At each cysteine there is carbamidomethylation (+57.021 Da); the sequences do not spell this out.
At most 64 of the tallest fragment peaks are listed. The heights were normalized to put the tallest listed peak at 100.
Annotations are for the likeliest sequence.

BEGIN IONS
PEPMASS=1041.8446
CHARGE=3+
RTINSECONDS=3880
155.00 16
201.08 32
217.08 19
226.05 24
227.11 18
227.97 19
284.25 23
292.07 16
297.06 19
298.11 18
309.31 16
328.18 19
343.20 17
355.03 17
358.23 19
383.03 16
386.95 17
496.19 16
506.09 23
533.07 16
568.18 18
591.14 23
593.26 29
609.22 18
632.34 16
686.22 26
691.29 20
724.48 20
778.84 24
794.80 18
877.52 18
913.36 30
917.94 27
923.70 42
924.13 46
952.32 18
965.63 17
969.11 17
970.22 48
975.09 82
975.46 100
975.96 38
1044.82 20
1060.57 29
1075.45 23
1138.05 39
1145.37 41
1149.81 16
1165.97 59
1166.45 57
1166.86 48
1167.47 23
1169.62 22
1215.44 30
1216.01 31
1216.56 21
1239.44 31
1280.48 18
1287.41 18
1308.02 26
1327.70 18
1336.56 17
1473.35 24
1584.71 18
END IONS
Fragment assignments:
691.29 y7
794.80 y16++
1138.05 y23++
1165.97 y24++ +G
1216.01 y25++ +V
1308.02 y27++ +GQ
924.13 y29+++ +PG
201.08 b2 +EA
355.03 b4 +PG
975.09 b22++
217.08 y2-NH3
1327.70 y28-H2O++
1336.56 y28++ or a15
Best candidate: EAPGPGGQVGGQVETGDAGGRAEELLGETLGSK
Match confidence: 0.90
Close rivals: n/a
Modified residues: none
Calculated mass: 3122.5116 Da
Mass error: +0.1 ppm
Explained intensity: 25%
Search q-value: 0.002
Neutral mass: 3122.512 Da
Order not fixed by the main ion series: E1-A2, P3-G4, P5-G6, G7-Q8, G11-D17, A18-A22, E23-L26, G27-K33

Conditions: Protease used: trypsin. Fragmentation technique: HCD. Expect fragment mass errors of up to 0.5 m/z.